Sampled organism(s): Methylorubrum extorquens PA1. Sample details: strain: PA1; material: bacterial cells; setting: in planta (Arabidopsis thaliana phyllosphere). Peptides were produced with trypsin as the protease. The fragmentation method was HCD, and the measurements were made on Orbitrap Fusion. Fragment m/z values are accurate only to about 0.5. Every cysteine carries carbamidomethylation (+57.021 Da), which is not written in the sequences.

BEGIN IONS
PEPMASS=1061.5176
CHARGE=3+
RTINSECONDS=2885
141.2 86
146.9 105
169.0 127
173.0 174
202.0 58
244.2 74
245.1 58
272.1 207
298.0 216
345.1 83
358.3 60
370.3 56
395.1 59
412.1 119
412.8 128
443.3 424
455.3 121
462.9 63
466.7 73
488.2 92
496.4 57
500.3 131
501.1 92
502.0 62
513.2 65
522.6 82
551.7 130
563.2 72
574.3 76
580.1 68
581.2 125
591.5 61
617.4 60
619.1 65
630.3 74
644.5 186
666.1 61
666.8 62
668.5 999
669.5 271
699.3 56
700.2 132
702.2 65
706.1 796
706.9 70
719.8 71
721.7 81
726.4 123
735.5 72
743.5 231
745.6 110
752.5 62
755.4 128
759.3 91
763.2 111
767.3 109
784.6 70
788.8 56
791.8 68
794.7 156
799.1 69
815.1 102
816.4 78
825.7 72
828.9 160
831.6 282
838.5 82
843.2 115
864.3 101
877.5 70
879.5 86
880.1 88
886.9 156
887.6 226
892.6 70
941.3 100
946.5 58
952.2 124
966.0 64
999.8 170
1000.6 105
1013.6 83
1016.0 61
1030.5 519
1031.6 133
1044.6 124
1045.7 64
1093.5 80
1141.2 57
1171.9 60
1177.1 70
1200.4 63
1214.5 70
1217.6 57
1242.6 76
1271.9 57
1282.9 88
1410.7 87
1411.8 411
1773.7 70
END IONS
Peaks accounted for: 443.3 is y(4), 668.5 is y(6) +PQ, 999.8 is y(9) +PAY, 500.3 is y(9)²⁺, 1242.6 is y(11) +EN, 1410.7 is y(13) +PA, 706.1 is y(13)²⁺, 755.4 is y(14)²⁺ +V, 173.0 is b(1) +(carb)-E, 272.1 is b(2) +V, 1030.5 is b(10), 1214.5 is b(12) +PS, 886.9 is b(18)²⁺, 1141.2 is b(23)²⁺, 513.2 is b(5)-H2O, 1013.6 is b(10)-NH3, 244.2 is a(2), 345.1 is a(3), 831.6 is y(7) or b(8), 941.3 is y(18)²⁺ or b(9)-H2O, 669.5 is y(6) isotope, 1000.6 is y(9) isotope, 1031.6 is b(10) isotope
Suggested sequence: (carb)-EVTTGSVNKAPSSNSGNVPAENPAYPQPAQK, high
Molecular formula: C134H212N40O50
Error: +1.1 ppm
Explained intensity: 42%